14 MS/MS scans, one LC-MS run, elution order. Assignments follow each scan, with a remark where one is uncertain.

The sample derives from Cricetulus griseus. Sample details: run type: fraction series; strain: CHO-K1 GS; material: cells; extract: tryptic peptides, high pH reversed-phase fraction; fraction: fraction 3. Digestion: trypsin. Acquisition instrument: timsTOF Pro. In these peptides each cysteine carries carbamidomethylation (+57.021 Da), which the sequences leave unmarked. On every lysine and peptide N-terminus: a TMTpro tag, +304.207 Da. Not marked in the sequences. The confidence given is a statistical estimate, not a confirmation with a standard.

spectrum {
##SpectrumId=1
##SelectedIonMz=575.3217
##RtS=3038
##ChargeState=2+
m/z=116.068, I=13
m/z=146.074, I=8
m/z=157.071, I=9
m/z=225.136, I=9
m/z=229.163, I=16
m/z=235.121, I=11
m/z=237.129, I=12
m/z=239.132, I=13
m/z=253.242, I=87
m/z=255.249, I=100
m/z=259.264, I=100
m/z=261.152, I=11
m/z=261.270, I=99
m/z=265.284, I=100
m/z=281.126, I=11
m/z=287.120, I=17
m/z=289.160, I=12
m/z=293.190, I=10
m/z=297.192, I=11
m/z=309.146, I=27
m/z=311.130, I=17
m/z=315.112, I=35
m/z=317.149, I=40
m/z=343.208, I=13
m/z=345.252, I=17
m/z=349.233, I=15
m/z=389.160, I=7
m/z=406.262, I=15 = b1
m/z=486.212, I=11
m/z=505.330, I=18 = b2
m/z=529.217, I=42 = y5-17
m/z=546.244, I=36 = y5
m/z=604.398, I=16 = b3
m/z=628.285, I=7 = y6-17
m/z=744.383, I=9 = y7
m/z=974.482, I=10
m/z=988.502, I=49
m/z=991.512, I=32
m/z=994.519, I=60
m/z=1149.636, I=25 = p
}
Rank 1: TVVPGCGR - probable
Modified residues: only the fixed ones; Precursor error: -0.7 ppm; Matched intensity: 15%; Source protein: Tetraspanin (Cd151, A0A061IBK7); Organism: Cricetulus griseus; Order not fixed by the main ion series: P4-R8

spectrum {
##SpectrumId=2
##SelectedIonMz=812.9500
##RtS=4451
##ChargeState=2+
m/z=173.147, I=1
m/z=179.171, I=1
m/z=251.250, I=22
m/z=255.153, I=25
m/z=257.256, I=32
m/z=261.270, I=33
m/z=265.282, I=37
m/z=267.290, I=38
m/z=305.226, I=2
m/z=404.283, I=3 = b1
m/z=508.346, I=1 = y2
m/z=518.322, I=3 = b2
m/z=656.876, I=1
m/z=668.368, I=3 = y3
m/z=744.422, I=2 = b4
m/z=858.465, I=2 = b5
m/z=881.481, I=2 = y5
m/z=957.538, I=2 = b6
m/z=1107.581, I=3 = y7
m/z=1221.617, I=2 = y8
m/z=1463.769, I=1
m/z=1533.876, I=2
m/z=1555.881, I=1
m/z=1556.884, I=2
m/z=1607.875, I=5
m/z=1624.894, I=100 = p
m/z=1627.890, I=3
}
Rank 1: VNPENVCGK - probable
Modified residues: only the fixed ones; Precursor error: -2.8 ppm; Matched intensity: 37%; Order not fixed by the main ion series: P3-E4, G8-K9

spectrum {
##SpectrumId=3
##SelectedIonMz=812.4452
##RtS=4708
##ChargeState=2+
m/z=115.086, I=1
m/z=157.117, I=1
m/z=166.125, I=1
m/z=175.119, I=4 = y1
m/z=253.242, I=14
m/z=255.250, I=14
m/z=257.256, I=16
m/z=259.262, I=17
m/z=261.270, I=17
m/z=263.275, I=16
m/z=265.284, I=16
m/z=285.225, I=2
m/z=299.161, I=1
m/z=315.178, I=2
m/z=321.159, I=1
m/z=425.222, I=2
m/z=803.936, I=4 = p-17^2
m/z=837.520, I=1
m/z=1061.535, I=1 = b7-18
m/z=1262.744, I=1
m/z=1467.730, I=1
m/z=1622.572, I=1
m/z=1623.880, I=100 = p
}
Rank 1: NACLQTSSLAVR - possible

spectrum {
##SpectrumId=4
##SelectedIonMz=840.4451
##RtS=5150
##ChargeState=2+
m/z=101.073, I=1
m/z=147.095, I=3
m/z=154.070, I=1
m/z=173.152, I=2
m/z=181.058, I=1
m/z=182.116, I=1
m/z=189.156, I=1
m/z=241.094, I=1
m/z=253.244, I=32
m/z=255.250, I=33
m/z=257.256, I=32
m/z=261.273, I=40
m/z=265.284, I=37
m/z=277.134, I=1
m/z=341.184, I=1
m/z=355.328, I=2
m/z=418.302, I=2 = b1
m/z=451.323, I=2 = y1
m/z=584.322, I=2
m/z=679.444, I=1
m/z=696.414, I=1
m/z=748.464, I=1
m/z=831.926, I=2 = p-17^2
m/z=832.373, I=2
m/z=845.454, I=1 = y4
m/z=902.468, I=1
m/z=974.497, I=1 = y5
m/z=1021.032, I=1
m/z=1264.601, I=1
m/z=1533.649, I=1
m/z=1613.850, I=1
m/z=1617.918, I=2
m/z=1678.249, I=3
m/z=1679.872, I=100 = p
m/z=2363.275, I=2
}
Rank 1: LCQECSFK - probable
Modified residues: only the fixed ones; Precursor error: +5.3 ppm; Matched intensity: 34%; Source protein: Protein FRA10AC1 homolog isoform X1 (LOC100753320, A0A9J7JKU2); Organism: Cricetulus griseus; Order not fixed by the main ion series: C2-Q3, C5-F7

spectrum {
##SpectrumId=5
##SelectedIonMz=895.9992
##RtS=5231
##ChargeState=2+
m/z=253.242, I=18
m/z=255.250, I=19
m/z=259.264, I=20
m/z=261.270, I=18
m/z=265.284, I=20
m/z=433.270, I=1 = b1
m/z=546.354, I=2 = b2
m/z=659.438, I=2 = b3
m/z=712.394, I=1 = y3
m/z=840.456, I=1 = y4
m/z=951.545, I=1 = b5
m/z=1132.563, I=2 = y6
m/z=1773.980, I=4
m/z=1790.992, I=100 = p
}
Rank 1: QLIYEQCTK - probable
Modified residues: only the fixed ones; Precursor error: -3.1 ppm; Matched intensity: 53%; Order not fixed by the main ion series: Y4-E5, C7-K9

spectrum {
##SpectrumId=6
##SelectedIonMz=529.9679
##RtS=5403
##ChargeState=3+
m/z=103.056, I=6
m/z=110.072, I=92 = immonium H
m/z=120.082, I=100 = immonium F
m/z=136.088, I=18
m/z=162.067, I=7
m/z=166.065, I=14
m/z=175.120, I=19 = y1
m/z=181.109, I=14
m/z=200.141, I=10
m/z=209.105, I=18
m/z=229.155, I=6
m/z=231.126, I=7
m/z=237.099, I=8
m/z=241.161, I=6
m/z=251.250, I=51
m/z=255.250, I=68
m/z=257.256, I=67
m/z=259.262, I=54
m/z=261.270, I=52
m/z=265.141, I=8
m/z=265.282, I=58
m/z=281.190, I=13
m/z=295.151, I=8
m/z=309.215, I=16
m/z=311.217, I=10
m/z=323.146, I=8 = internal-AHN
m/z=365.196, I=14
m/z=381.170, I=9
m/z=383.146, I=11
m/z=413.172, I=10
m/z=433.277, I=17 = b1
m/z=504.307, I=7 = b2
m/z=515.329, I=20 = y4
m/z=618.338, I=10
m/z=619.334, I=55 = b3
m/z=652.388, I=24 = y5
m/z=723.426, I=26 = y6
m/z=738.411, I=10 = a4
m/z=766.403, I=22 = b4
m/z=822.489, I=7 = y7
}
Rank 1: QADFVAHNILR - confident
Modified residues: only the fixed ones; Precursor error: -2.2 ppm; Matched intensity: 42%; Order not fixed by the main ion series: N8-L10

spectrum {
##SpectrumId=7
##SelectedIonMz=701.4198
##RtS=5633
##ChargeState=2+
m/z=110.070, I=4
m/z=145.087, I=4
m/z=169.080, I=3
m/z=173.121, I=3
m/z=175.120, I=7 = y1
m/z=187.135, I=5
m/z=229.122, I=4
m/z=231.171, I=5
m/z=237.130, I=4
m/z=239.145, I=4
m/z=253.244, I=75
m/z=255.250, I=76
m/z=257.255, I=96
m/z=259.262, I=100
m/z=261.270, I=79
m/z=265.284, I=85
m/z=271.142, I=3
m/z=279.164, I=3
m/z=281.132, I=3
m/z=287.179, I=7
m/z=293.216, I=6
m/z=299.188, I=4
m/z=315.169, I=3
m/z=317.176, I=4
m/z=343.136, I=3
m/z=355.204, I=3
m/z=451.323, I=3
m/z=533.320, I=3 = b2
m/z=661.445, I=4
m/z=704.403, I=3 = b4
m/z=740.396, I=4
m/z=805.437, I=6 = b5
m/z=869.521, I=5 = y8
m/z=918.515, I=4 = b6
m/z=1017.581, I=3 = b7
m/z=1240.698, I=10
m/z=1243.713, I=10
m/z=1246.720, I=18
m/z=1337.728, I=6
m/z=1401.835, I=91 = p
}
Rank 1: VEGNTLVIPR - probable
Modified residues: only the fixed ones; Precursor error: -4.4 ppm; Matched intensity: 16%; Order not fixed by the main ion series: V1-E2, G3-N4, I8-P9

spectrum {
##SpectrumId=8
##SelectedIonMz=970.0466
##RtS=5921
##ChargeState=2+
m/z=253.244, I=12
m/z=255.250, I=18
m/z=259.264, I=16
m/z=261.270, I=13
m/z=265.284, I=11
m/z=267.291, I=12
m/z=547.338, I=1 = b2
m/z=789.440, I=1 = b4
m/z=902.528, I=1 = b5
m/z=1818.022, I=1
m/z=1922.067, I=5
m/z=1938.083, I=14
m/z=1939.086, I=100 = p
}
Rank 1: LEQNLQQMQAK - probable
Modified residues: only the fixed ones; Precursor error: -3.5 ppm; Matched intensity: 50%; Order not fixed by the main ion series: L1-E2, Q3-N4, Q6-K11

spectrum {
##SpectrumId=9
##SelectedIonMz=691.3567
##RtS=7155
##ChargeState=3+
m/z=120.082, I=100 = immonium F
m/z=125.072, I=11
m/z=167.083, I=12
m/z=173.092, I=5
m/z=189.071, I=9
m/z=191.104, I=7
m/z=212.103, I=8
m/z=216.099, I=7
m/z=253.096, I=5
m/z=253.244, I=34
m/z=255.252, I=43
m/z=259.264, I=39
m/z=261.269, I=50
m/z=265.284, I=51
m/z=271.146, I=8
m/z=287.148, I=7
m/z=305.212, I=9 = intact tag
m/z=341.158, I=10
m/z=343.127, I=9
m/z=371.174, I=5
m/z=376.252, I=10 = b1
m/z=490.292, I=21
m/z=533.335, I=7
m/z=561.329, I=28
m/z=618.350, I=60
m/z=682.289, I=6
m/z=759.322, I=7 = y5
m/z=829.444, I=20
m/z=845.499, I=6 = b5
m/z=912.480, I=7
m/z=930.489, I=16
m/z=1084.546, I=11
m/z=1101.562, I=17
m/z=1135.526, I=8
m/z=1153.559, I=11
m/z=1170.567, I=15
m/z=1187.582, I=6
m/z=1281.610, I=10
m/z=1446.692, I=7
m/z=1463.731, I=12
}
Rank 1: AIELNPSNAVYFCNR - possible

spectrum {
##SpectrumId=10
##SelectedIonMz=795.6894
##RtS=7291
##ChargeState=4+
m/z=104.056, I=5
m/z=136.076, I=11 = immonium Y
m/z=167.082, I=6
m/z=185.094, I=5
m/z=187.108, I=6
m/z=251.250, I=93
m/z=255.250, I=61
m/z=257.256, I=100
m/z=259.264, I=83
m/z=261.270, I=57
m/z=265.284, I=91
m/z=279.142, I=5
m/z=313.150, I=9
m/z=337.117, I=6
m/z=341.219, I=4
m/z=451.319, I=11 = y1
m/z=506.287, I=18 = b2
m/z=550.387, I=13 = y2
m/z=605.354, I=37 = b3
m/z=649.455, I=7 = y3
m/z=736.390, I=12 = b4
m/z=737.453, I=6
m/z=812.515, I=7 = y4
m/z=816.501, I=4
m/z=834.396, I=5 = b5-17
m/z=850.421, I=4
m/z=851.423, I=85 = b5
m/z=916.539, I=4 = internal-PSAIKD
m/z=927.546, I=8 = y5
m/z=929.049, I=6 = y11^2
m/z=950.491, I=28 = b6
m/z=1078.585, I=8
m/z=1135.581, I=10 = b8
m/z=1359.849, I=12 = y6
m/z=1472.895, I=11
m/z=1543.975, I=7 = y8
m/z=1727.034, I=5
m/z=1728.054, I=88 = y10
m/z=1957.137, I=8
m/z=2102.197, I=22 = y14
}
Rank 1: SNVMDVQGSTEPSAIKDYVVK - confident
Modified residues: only the fixed ones; Precursor error: -2.5 ppm; Matched intensity: 40%; Order not fixed by the main ion series: S1-N2, S9-T10, P12-S13, A14-I15

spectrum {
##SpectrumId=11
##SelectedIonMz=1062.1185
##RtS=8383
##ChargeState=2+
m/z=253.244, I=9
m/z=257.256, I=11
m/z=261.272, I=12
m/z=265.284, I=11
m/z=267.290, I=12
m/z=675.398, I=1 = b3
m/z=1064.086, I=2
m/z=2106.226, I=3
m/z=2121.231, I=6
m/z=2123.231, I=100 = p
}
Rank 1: EQLWLANEGLITK - possible

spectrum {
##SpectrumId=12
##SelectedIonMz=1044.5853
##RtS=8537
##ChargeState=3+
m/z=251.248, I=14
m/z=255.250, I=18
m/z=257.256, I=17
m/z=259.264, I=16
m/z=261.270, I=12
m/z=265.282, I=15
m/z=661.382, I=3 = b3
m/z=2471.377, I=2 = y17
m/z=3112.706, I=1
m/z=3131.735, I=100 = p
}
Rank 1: QIDPSLGSQEDFKDLLQSAK - possible

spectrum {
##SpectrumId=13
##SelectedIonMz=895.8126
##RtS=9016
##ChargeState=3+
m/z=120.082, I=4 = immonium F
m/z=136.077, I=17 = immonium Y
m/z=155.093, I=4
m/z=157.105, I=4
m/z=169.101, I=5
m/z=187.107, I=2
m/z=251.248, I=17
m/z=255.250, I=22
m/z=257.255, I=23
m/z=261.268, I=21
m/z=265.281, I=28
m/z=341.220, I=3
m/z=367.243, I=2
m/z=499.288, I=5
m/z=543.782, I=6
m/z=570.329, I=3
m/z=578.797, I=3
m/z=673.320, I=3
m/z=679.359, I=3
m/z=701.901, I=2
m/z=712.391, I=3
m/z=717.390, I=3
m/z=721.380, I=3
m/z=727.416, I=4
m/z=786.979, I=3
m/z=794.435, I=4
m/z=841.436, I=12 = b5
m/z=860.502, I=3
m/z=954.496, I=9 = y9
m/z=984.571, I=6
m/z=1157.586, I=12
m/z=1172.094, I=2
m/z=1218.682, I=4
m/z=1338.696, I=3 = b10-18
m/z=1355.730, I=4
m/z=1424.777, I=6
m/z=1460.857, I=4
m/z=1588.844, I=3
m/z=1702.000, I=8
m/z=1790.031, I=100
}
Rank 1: ASSQYPFAVTLYVPNVPEGSVR - possible

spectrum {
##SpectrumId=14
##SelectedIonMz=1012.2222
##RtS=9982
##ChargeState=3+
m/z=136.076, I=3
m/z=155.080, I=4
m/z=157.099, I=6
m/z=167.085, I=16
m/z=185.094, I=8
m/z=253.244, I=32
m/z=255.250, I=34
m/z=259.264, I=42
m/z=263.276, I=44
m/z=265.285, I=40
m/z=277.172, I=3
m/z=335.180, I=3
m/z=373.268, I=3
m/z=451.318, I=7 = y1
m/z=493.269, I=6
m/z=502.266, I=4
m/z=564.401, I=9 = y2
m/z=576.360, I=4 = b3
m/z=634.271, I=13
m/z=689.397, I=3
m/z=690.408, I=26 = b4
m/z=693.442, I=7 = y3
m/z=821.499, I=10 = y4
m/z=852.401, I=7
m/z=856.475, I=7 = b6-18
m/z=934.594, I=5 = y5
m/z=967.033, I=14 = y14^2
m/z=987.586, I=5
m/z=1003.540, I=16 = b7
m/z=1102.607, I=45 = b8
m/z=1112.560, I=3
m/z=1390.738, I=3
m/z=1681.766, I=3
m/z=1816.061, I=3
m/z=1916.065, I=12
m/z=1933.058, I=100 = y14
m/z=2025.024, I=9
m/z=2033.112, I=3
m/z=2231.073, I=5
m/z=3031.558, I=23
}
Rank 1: ASLNPSEVPPSLVNEDFLQELK - probable
Modified residues: only the fixed ones; Precursor error: -2.4 ppm; Matched intensity: 42%; Source protein: Alkylglycerone-phosphate synthase (Agps, A0A8C2LHC6); Organism: Cricetulus griseus; Order not fixed by the main ion series: A1-L3, P5-E7, P9-F17